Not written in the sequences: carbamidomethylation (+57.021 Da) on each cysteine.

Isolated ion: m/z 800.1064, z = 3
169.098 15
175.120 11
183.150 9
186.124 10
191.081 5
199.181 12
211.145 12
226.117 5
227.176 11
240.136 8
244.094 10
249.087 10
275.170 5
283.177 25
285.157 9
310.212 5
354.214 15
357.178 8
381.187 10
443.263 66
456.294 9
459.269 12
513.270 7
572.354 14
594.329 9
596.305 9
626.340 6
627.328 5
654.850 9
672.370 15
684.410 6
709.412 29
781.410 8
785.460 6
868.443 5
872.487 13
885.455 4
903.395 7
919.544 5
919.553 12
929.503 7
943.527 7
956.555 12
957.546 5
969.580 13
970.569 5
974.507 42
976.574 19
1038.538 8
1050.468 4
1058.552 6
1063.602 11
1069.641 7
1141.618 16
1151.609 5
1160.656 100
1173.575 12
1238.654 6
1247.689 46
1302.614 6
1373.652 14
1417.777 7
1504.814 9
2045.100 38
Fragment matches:
  169.098 b2
  175.120 y1
  183.150 PI-CO internal
  186.124 GK internal
  211.145 PI internal
  226.117 b3
  283.177 PGK internal
  285.157 LGN internal
  310.212 PIV internal
  354.214 b4
  459.269 y4
  572.354 y5
  672.370 y13-NH3(2+)
  709.412 y6
  868.443 y17(2+)
  919.544 y8
  976.574 y9
  1038.538 b11
  1063.602 y10
  1151.609 b12
  1160.656 y11
  1238.654 b13
  1247.689 y12
  1417.777 y14
  1504.814 y15
  2045.100 y20
First choice: APGKPIVCASGLSPSGPIHLGNLR (very strong)
Precursor mass error: +1.0 ppm | Order taken from the database: A1-P2, P5-V7, C8-A9, P17-I18, G21-L23

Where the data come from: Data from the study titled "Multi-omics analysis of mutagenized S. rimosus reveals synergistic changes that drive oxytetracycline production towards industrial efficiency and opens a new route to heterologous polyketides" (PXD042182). Sample organism: Streptomyces rimosus subsp. rimosus. Sample details: material: cells. Peptides were produced with trypsin as the protease. What were the spectra measured on? Q Exactive HF. Fragments with a clear isotope pattern were recalculated as singly charged ions.